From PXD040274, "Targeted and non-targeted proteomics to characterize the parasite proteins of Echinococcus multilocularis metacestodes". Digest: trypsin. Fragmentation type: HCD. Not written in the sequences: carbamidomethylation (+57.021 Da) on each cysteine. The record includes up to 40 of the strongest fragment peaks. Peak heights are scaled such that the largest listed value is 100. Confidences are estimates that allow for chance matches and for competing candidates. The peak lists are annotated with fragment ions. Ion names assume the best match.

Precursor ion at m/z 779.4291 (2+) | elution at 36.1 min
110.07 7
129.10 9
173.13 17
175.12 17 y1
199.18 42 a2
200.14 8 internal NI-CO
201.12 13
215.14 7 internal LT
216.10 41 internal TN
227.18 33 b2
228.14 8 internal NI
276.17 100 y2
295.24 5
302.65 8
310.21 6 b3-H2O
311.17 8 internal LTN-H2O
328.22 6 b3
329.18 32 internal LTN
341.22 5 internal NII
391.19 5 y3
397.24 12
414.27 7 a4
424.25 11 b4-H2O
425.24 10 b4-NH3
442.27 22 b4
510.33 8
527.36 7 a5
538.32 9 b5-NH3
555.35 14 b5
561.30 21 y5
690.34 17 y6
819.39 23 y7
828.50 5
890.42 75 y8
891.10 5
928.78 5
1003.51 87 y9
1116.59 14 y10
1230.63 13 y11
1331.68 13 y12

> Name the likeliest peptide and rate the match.
LLTNIIAEEGIDTR
Match probability: 0.99

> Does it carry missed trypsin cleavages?
Missed sites: 0.

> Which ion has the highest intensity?
That peak, m/z 276.17, is y2: the last 2 residues (TR), charge 1+.

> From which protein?
Expressed conserved protein (EmuJ_000865600, A0A068YFD4), residues 275 to 288 (other genes whose proteins hold it: 1).